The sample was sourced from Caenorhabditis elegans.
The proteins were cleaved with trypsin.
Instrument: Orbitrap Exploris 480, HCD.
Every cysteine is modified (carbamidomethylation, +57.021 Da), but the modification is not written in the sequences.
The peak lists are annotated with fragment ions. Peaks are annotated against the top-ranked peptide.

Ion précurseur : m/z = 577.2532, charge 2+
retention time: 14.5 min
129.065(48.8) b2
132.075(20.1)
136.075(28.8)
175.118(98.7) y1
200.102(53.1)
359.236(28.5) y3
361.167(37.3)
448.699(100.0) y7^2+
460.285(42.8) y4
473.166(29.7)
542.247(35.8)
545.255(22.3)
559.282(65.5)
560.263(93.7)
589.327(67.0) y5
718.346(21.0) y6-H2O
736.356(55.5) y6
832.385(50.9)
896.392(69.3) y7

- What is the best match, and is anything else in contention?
  AGECM[Oxidation]ETALR - 99%

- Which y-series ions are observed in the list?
  y1, y3, y4, y5, y6 and y7.

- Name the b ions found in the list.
  b2.

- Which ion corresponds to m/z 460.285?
  The peak at m/z 460.285 is assigned to y4, which represents the last 4 residues (TALR), charge 1+.

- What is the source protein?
  Uridine kinase (CELE_F19B6.1, H2L2A8), residues 427 to 436.